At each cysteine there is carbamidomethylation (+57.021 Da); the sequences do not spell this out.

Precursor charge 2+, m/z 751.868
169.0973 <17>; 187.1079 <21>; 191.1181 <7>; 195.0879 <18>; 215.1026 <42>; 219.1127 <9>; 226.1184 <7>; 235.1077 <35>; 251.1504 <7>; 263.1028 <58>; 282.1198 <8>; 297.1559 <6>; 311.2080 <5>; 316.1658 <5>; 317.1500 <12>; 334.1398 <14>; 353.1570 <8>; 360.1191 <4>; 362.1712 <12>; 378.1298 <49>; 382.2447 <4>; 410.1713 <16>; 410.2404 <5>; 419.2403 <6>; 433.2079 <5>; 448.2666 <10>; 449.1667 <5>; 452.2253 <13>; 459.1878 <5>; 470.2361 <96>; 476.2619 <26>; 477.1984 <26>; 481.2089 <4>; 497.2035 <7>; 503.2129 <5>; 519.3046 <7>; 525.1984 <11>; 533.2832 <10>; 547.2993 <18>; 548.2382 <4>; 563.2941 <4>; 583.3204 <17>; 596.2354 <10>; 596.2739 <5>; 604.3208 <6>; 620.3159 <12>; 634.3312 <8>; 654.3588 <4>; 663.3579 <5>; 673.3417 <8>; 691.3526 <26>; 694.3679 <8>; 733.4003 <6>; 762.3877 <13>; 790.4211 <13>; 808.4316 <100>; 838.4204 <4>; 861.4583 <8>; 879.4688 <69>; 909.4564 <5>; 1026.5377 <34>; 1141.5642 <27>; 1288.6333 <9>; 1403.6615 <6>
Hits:
#1 VDFDFAGPAIHGSAV	0.99
Modified residues: none; Elemental formula: C69H99N17O21; Calculated mass: 1501.7201 Da; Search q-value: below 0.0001; Source protein: Non-selective voltage-gated ion channel VDAC2 (Vdac2, Q60930); Taxon: Mus musculus; Neutral mass: 1501.721 Da; Residues whose order the peaks leave open: G7-P8, H11-V15
Peak assignments:
169.0973 <17> (int PA); 187.1079 <21> (a2); 191.1181 <7> (int FA-28); 195.0879 <18> (int HG); 215.1026 <42> (b2); 219.1127 <9> (int FA); 226.1184 <7> (int AGP); 235.1077 <35> (int DF-28); 251.1504 <7> (int IH); 263.1028 <58> (int DF); 282.1198 <8> (int HGS); 297.1559 <6> (int AGPA); 311.2080 <5> (?); 316.1658 <5> (?); 317.1500 <12> (?); 334.1398 <14> (int DFA); 353.1570 <8> (int HGSA); 360.1191 <4> (?); 362.1712 <12> (b3); 378.1298 <49> (int DFD); 382.2447 <4> (?); 410.1713 <16> (int FDF); 410.2404 <5> (?); 419.2403 <6> (int PAIH); 433.2079 <5> (?); 448.2666 <10> (?); 449.1667 <5> (?); 452.2253 <13> (y5-18); 459.1878 <5> (b4-18); 470.2361 <96> (y5); 476.2619 <26> (int PAIHG); 477.1984 <26> (b4); 481.2089 <4> (int FDFA); 497.2035 <7> (?); 503.2129 <5> (?); 519.3046 <7> (?); 525.1984 <11> (int DFDF); 533.2832 <10> (?); 547.2993 <18> (?); 548.2382 <4> (?); 563.2941 <4> (int PAIHGS); 583.3204 <17> (y6); 596.2354 <10> (?); 596.2739 <5> (?); 604.3208 <6> (?); 620.3159 <12> (?); 634.3312 <8> (?); 654.3588 <4> (y7); 663.3579 <5> (?); 673.3417 <8> (?); 691.3526 <26> (?); 694.3679 <8> (?); 733.4003 <6> (y8-18); 762.3877 <13> (?); 790.4211 <13> (y9-18); 808.4316 <100> (y9); 838.4204 <4> (?); 861.4583 <8> (y10-18); 879.4688 <69> (y10); 909.4564 <5> (?); 1026.5377 <34> (y11); 1141.5642 <27> (y12); 1288.6333 <9> (y13); 1403.6615 <6> (y14)

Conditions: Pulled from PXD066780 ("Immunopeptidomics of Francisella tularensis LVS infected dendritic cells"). The peptides were analyzed without enzymatic digestion. The peptides were measured on Q Exactive.